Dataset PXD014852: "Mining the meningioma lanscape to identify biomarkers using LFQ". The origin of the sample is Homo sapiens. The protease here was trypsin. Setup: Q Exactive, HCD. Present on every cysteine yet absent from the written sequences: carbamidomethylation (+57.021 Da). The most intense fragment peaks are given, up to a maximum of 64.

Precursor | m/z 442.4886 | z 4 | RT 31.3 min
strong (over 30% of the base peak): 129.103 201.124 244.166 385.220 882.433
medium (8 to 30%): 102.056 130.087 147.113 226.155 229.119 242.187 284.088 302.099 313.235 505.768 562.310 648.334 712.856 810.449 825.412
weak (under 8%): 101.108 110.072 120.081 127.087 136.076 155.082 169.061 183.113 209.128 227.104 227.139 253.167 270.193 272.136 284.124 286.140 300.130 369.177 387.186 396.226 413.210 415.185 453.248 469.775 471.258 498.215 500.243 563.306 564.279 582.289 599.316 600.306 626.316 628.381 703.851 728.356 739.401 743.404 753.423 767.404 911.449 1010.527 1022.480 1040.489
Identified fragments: y_2 = 244.166; y_1-H2O = 129.103; DIR internal = 385.220; a_2 = 201.124; y_1 = 147.113; y_2-H2O = 226.155; b_2 = 229.119; EGD internal = 302.099; y_1-NH3 = 130.087; imm. E = 102.056; EGD-H2O internal = 284.088; imm. K = 101.108; y_5 = 628.381; GPE internal = 284.124; y_2-NH3 = 227.139; b_3 = 286.140; y_6 = 743.404; EGDL internal = 415.185
Best candidate: VEGDLKGPEVDIRDPK
Assignment confidence: 90%
Modifications: none | Chemical formula: C76H127N21O27 | Theoretical neutral mass: 1765.9210 Da | Precursor error: +2.4 ppm | Explained intensity: 61% | Source protein: Neuroblast differentiation-associated protein AHNAK (AHNAK, Q09666) | Residues: 4618-4633 | Species: Homo sapiens | Observed mass: 1765.925 Da | Order not fixed by the main ion series: V1-E2, D4-V10, I12-D14